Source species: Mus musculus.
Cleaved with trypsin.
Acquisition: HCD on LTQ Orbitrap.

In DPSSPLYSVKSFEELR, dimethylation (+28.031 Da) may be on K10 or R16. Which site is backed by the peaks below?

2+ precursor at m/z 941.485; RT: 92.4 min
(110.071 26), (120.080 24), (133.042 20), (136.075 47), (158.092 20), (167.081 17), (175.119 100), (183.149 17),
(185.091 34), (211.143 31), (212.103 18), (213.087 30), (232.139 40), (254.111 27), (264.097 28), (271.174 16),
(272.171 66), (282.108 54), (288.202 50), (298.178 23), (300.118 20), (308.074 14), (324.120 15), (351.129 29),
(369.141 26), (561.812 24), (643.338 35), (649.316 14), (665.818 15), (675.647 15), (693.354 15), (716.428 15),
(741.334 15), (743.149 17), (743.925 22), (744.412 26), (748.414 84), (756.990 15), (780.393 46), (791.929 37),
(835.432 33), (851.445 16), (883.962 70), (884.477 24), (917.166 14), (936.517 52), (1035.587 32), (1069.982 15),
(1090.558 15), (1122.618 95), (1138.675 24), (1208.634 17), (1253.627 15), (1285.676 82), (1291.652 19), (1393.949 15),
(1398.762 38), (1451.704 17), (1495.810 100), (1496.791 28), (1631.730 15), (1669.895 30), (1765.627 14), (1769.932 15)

y1 at 175.119, y2 at 288.202 and y6 at 780.393 can be explained by K10 but not by R16. K10 is the modified position, so the peptide reads DPSSPLYSVK(me2)SFEELR.

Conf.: 90%
Fragment assignments:
m/z 175.119: y1
m/z 288.202: y2
m/z 693.354: y5
m/z 780.393: y6
m/z 936.517: y7
m/z 1035.587: y8
m/z 1122.618: y9
m/z 561.812: y9^2+
m/z 1285.676: y10
m/z 643.338: y10^2+
m/z 1398.762: y11
m/z 1495.810: y12
m/z 748.414: y12^2+
m/z 791.929: y13^2+
m/z 1669.895: y14
m/z 835.432: y14^2+
m/z 883.962: y15^2+
m/z 213.087: b2
m/z 300.118: b3
m/z 158.092: y1-NH3
m/z 271.174: y2-NH3
m/z 282.108: b3-H2O
m/z 369.141: b4-H2O
m/z 185.091: a2
m/z 183.149: internal-PL-CO
m/z 211.143: internal-PL
m/z 298.178: internal-SPL
m/z 120.080: Imm-F
m/z 136.075: Imm-Y